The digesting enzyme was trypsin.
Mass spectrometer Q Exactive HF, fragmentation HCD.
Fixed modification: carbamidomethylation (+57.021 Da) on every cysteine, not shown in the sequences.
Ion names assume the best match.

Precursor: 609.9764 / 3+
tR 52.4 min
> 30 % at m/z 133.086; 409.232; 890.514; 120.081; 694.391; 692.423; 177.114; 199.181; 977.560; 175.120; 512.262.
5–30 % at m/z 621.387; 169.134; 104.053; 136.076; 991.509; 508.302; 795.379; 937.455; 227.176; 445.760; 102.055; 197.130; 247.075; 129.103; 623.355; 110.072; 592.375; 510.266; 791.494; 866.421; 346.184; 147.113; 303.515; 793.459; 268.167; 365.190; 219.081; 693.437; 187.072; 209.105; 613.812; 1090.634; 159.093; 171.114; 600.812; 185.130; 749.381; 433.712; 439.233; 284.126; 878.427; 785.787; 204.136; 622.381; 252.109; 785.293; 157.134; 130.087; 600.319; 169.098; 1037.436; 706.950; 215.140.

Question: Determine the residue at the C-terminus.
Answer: It is arginine (R).

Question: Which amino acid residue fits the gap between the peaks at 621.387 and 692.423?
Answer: The match is alanine (A): gap 71.036, residue mass 71.037.

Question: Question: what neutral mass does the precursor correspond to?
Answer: The value is 1826.907 Da, the product of (m/z − 1.00728) and 3.

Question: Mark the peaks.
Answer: imm E at 102.06, imm M at 104.05, imm H at 110.07, imm Y at 136.08, y1+ at 175.12, a2+ at 219.08, b2+ at 247.08, y3+ at 409.23, y4+ at 508.30, y5+ at 621.39, y6+ at 692.42, y7+ at 791.49, y9+ at 977.56, b10+ at 1037.44, y10+ at 1090.63

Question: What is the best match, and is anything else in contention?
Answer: MDEGAAYLGEVALVPHR - 0.99

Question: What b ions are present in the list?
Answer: b2 and b10.

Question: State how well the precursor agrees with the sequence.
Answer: +4.8 ppm, based on a calculated m/z of 609.9734.

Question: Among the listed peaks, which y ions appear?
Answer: y1, y3, y4, y5, y6, y7, y9 and y10.